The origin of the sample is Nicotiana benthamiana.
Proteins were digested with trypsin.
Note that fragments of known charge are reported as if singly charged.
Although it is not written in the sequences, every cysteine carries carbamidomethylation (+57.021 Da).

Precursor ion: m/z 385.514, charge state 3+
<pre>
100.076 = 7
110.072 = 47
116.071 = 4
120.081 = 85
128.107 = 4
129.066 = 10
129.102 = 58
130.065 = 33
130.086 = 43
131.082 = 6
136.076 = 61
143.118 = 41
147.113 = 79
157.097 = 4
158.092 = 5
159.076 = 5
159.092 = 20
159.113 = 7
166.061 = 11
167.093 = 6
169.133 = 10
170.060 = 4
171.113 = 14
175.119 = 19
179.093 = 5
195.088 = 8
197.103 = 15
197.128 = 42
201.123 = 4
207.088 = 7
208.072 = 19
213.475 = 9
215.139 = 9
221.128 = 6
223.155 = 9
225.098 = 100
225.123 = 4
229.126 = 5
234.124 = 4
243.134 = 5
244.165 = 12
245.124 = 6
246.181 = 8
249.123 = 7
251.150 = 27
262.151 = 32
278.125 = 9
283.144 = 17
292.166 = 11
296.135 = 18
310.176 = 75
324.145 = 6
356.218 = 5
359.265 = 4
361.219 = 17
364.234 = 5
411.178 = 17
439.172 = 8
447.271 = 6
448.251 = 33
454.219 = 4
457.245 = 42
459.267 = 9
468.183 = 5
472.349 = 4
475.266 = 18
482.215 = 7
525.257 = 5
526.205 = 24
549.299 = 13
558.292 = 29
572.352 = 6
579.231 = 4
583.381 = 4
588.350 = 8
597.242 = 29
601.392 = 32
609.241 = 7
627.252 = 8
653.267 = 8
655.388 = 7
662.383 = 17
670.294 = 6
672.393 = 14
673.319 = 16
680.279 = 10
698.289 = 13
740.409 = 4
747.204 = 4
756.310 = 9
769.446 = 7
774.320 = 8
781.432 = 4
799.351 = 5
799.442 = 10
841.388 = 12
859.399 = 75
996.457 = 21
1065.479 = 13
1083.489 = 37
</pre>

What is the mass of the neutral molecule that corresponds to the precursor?
Mass (neutral) 1153.520 Da, computed as (m/z − 1.00728) × 3.

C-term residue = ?
K, that is, lysine.

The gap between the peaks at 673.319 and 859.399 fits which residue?
Observed difference: 186.080. Matching residue: tryptophan (W). Residue mass: 186.079.

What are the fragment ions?
  110.072 imm H
  120.081 imm F
  129.102 y1-H2O
  130.086 y1-NH3
  131.082 a2
  136.076 imm Y
  147.113 y1
  159.076 b2
  159.092 imm W
  197.103 internal-SH-CO
  207.088 internal-SH-H2O
  221.128 internal-TF-CO
  225.098 internal-SH
  229.126 y3^2
  249.123 internal-TF
  278.125 b3-H2O
  292.166 y2-H2O
  296.135 b3
  310.176 y2
  324.145 internal-HW
  411.178 internal-SHW
  439.172 internal-HWD
  454.219 a4
  457.245 y3
  482.215 b4
  526.205 internal-SHWD
  558.292 y4
  579.231 b5-H2O
  597.242 b5
  670.294 a6
  673.319 y5
  680.279 b6-H2O
  698.289 b6
  841.388 y6-H2O
  859.399 y6
  996.457 y7
  1065.479 y8-H2O
  1083.489 y8

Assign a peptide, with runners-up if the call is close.
ASHWDTFYK (firm, 99%)